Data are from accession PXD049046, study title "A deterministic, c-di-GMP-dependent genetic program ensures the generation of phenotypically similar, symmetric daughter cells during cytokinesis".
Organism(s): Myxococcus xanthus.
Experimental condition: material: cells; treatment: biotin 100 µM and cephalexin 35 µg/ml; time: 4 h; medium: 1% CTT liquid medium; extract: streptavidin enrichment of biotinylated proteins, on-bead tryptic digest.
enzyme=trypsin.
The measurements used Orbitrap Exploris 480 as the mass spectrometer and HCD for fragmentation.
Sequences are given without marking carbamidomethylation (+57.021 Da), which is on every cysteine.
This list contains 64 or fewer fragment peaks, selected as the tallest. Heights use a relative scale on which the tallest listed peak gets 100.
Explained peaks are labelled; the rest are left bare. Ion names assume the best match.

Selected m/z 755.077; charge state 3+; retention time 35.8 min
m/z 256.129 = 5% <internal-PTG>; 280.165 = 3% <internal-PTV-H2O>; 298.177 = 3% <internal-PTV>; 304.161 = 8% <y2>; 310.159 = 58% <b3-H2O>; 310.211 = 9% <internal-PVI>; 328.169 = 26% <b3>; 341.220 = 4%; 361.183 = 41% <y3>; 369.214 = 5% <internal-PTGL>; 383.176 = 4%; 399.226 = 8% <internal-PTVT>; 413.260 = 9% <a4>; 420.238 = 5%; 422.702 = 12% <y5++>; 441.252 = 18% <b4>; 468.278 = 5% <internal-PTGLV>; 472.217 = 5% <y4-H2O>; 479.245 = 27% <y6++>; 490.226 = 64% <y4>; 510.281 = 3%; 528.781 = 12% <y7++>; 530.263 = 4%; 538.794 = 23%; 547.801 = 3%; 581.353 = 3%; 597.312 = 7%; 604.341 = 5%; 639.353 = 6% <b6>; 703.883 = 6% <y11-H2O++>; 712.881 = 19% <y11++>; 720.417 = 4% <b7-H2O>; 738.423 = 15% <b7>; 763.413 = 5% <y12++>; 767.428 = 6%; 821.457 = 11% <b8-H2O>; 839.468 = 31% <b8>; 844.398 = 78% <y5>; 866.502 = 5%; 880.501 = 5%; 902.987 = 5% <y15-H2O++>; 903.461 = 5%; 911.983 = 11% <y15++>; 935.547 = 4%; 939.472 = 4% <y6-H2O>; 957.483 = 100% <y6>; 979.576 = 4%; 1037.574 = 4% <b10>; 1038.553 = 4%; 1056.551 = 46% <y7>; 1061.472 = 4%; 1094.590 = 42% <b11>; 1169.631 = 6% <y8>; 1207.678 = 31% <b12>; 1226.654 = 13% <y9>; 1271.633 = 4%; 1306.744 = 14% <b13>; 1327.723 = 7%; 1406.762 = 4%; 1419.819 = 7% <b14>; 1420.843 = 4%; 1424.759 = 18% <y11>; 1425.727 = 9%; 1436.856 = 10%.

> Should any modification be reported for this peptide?
Yes, the peptide carries biotinylation on K15.

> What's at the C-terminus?
Arginine, written R.

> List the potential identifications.
MPVIPTVTPTGLVLK[+226.0776]EGER 90%